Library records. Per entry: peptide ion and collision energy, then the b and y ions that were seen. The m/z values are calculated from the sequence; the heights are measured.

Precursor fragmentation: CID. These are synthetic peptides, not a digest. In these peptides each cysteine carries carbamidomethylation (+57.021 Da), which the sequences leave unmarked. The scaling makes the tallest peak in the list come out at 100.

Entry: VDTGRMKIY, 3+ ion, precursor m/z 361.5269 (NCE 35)
182.081,2 y1
212.134,1 y3^2
215.103,8 b2
265.140,1 b5^2
277.654,1 y4^2
295.165,1 y2
316.150,1 b3
330.660,1 b6^2
355.705,7 y5^2
373.172,1 b4
384.215,2 y6^2
394.708,1 b7^2
423.260,1 y3
434.739,60 y7^2
451.250,2 b8^2
492.253,100 y8^2
529.273,1 b5
554.301,1 y4
660.313,1 b6
710.402,1 y5
767.423,1 y6
788.408,1 b7

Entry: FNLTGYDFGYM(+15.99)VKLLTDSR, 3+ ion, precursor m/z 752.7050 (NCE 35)
262.119,96 b2
262.151,96 y2
296.158,1 y5^2
352.701,1 y6^2
375.203,32 b3
377.178,3 y3
416.748,2 y7^2
466.282,3 y8^2
476.250,24 b4
478.226,9 y4
533.272,8 b5
539.800,5 y9^2
591.310,8 y5
621.332,10 y10^2
649.842,14 y11^2
696.335,12 b6
704.394,16 y6
723.376,63 y12^2
780.890,93 y13^2
811.362,9 b7
832.489,4 y7
833.403,5 b14^2
862.422,100 y14^2
931.557,4 y8
940.469,4 b16^2
958.430,7 b8
1015.452,3 b9
1041.498,1 b18^2
1078.593,2 y9
1178.515,1 b10
1241.656,1 y10
1298.677,1 y11
1325.551,1 b11
1424.619,2 b12
1445.746,1 y12
1552.714,1 b13
1665.798,1 b14
1778.882,1 b15
1881.905,1 y16

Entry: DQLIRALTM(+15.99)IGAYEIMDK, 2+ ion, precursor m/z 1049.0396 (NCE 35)
357.177,3 b3
393.180,10 y3
470.261,3 b4
506.264,14 y4
520.260,3 y9^2
586.329,3 b10^2
626.362,6 b5
635.307,12 y5
644.302,3 y11^2
650.358,10 b12^2
697.399,6 b6
700.844,2 y12^2
736.362,3 y13^2
796.411,9 b14^2
798.370,18 y6
810.483,20 b7
814.413,5 y14^2
852.953,3 b15^2
869.407,11 y7
911.531,17 b8
918.473,17 b16^2
926.429,44 y8
927.497,35 y16^2
975.987,9 b17^2
991.526,100 y17^2
1039.513,8 y9
1058.566,9 b9
1171.650,28 b10
1186.548,7 y10
1228.672,10 b11
1287.596,14 y11
1299.709,21 b12
1400.680,6 y12
1462.772,10 b13
1471.717,3 y13
1591.815,14 b14
1627.818,1 y14
1704.899,11 b15
1740.902,1 y15
1835.939,5 b16
1853.986,3 y16
1950.966,10 b17

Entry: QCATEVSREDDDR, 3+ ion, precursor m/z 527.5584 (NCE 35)
175.119,12 y1
203.090,1 y3^2
260.604,1 y4^2
289.096,6 b2
290.146,93 y2
325.125,1 y5^2
360.134,2 b3
403.175,8 y6^2
405.173,9 y3
446.691,52 y7^2
461.181,2 b4
466.716,2 b8^2
496.226,64 y8^2
520.200,5 y4
560.747,75 y9^2
588.751,2 b10^2
590.224,2 b5
611.271,100 y10^2
646.789,91 y11^2
649.242,10 y5
703.778,6 b12^2
726.805,4 y12^2
776.324,1 b7
805.344,1 y6
892.375,1 y7
932.425,2 b8

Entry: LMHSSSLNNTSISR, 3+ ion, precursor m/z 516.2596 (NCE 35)
175.119,3 y1
188.121,1 y3^2
231.637,1 y4^2
245.132,3 b2
262.151,12 y2
322.147,4 b6^2
339.182,8 y6^2
375.235,30 y3
378.689,19 b7^2
382.191,8 b3
396.204,20 y7^2
435.711,31 b8^2
452.746,15 y8^2
462.267,100 y4
469.223,4 b4
492.732,24 b9^2
496.262,28 y9^2
539.778,1 y10^2
543.256,57 b10^2
556.255,5 b5
563.315,36 y5
586.772,16 b11^2
643.287,31 b6
643.314,31 b12^2
651.823,4 y12^2
677.358,21 y6
686.830,5 b13^2
717.344,4 y13^2
756.371,26 b7
791.401,9 y7
870.414,16 b8
904.485,1 y8
984.457,6 b9
991.517,1 y9
1085.504,1 b10
1172.536,1 b11

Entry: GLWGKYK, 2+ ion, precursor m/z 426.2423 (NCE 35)
147.113,2 y1
171.113,12 b2
248.150,1 y4^2
310.176,6 y2
341.190,100 y5^2
353.190,1 b6^2
357.192,4 b3
397.732,7 y6^2
414.214,3 b4
438.271,2 y3
495.293,49 y4
542.309,2 b5
681.372,79 y5
705.372,5 b6

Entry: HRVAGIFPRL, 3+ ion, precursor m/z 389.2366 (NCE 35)
132.102,1 y1
144.605,1 y2^2
147.587,2 b2^2
193.132,5 y3^2
197.121,3 b3^2
232.640,10 b4^2
261.151,15 b5^2
266.666,22 y4^2
288.203,3 y2
294.167,4 b2
317.693,43 b6^2
323.208,2 y5^2
351.719,100 y6^2
385.256,35 y3
387.237,1 y7^2
393.236,1 b3
436.771,1 y8^2
464.273,4 b4
514.822,12 y9^2
517.804,1 b9^2
521.294,24 b5
532.324,57 y4
634.378,37 b6
645.408,3 y5
702.430,5 y6
773.467,1 y7
781.447,3 b7
872.535,1 y8

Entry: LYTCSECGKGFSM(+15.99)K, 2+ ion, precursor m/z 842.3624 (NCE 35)
277.155,4 b2
294.148,6 y2
378.202,11 b3
381.180,12 y3
528.249,7 y4
530.234,2 y9^2
538.233,5 b4
550.231,3 b9^2
573.750,7 y10^2
578.742,2 b10^2
585.270,45 y5
625.265,8 b5
652.276,1 b11^2
653.765,16 y11^2
695.792,28 b12^2
704.289,100 y12^2
713.365,14 y6
754.308,16 b6
769.310,5 b13^2
770.387,33 y7
785.820,44 y13^2
914.338,11 b7
930.417,46 y8
971.360,9 b8
1059.460,16 y9
1099.455,33 b9
1146.492,37 y10
1156.476,7 b10
1303.545,36 b11
1306.522,10 y11
1390.577,12 b12
1407.570,25 y12
1537.612,3 b13
1570.633,1 y13

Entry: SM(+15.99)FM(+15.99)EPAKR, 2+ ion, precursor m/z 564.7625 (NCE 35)
175.119,15 y1
235.075,14 b2
236.156,5 y4^2
303.214,13 y2
374.195,43 y6^2
374.251,43 y3
382.143,18 b3
447.729,47 y7^2
471.304,100 y4
477.707,7 b8^2
521.246,73 y8^2
529.179,31 b4
600.346,36 y5
658.221,36 b5
747.382,27 y6
755.274,38 b6
826.311,6 b7
894.450,60 y7
954.406,12 b8

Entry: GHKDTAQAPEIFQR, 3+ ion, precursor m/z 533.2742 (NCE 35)
175.119,1 y1
195.088,2 b2
270.132,1 b5^2
282.169,1 y4^2
303.178,2 y2
305.651,2 b6^2
323.183,1 b3
346.690,1 y5^2
369.680,5 b7^2
395.216,100 y6^2
405.199,37 b8^2
430.735,16 y7^2
438.210,1 b4
450.246,9 y3
453.725,5 b9^2
494.764,1 y8^2
518.246,7 b10^2
530.283,1 y9^2
539.257,1 b5
563.330,11 y4
574.788,10 b11^2
580.807,1 y10^2
610.294,6 b6
648.323,3 b12^2
692.373,7 y5
702.367,13 y12^2
712.352,5 b13^2
738.353,9 b7
789.425,63 y6
809.390,37 b8
860.462,12 y7
906.443,1 b9
988.521,1 y8
1035.485,1 b10
1148.569,1 b11
1275.633,1 y11

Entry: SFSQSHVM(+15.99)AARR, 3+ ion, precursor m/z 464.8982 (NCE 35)
166.114,1 y2^2
175.119,1 y1
201.632,1 y3^2
235.108,8 b2
237.151,1 y4^2
310.668,1 y5^2
322.140,1 b3
331.220,1 y2
360.203,1 y6^2
387.182,14 b7^2
402.257,1 y3
450.198,2 b4
460.700,1 b8^2
472.248,3 y8^2
473.294,1 y4
496.219,1 b9^2
531.737,1 b10^2
536.277,13 y9^2
537.230,3 b5
579.793,100 y10^2
609.788,1 b11^2
620.330,1 y5
653.328,3 y11^2
674.289,1 b6
719.398,1 y6
773.358,1 b7
920.393,1 b8
943.489,1 y8
1062.467,1 b10

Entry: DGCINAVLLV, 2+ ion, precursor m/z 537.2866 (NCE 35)
173.056,3 b2
231.170,45 y2
333.086,30 b3
344.254,3 y3
443.323,13 y4
446.170,9 b4
514.360,42 y5
560.213,3 b5
628.403,10 y6
631.250,10 b6
730.319,6 b7
741.487,32 y7
843.403,23 b8
901.518,1 y8
956.487,100 b9
958.539,6 y9

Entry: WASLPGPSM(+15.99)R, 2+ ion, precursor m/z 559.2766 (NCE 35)
175.119,1 y1
258.124,8 b2
282.134,1 y5^2
322.154,1 y2
330.660,6 y6^2
345.156,9 b3
387.202,3 y7^2
409.186,1 y3
458.240,14 b4
466.237,1 y9^2
506.239,2 y4
555.293,1 b5
563.261,1 y5
612.314,1 b6
660.313,100 y6
709.367,1 b7
773.397,6 y7
796.399,1 b8
860.429,19 y8
931.467,1 y9
943.434,1 b9